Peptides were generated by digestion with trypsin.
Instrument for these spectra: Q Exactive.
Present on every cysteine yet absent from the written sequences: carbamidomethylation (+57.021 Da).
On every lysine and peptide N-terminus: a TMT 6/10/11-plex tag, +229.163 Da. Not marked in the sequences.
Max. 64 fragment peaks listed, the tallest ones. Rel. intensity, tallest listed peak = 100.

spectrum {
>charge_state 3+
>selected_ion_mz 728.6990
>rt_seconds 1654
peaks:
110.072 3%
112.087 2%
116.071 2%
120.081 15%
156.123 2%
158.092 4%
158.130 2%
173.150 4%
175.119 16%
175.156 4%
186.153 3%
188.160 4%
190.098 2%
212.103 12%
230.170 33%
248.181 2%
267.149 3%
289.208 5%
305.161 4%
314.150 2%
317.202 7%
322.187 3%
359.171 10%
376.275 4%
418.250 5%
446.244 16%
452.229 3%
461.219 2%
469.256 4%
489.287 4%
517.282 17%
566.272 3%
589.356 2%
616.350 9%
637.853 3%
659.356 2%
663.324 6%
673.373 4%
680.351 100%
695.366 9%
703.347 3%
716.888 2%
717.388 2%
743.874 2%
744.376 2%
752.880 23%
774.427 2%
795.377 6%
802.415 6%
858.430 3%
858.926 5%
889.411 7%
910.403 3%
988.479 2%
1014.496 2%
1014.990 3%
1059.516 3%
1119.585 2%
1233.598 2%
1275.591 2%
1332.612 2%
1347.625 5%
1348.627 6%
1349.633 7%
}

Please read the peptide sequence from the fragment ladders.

With a charge of 3+, the precursor at m/z 728.6990 amounts to 2183.075 Da as a neutral molecule.

Stepping through the y ions from the C-terminus, beginning from water plus a proton (19.018):
y1 175.119: +156.101 = R
y2 322.187: +147.068 = F
y3 469.256: +147.069 = F
y5 680.351: +211.095 = a gap, perhaps N + P
y6 795.377: +115.026 = D
y7 910.403: +115.026 = D
Interval from the last y ion to the full peptide (MH+): 1273.68 = residues left unassigned

b series read N-terminus first; origin at a proton (1.007):
b1 317.202: +316.195 = S with the terminal +229.16
b2 446.244: +129.042 = E
b3 517.282: +71.038 = A
b4 616.350: +99.068 = V
b5 673.373: +57.023 = G
b6 802.415: +129.042 = E

Across the two ladders, b 802.415 to the complement of y 910.403: 472.27 = a gap, perhaps D + K(+229.16)

These singly charged ions give only part of the sequence: SEAVGE(472.27 Da)DD(211.095 Da)FFR.

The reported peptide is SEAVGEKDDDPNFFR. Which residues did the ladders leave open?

The gap of 472.27 is K(tmt)D, calculated 472.285.
The gap of 211.095 is PN, calculated 211.096.
Calculated mass 2183.090 Da; observed 2183.075 Da.

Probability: 0.99
What each peak is: 680.351 = y5, 230.170 = whole tag, 752.880 = b10^2+, 517.282 = b3, 175.119 = y1, 446.244 = b2, 120.081 = Imm-F, 212.103 = internal PN, 359.171 = internal PNF, 695.366 = b9^2+, 616.350 = b4, 317.202 = b1, 795.377 = y6, 802.415 = b6, 663.324 = y5-17, 289.208 = a1, 858.926 = b12^2+ M+1, 418.250 = a2, 305.161 = y2-17, 158.092 = y1-17, 673.373 = b5, 489.287 = a3, 469.256 = y3, 452.229 = y3-17, 910.403 = y7, 703.347 = internal KDDD, 566.272 = y4-17, 858.430 = b12^2+, 637.853 = b8^2+, 322.187 = y2, 112.087 = Imm-R-17, 659.356 = internal GEKD, 744.376 = b10-18^2+ M+1, 743.874 = b10-18^2+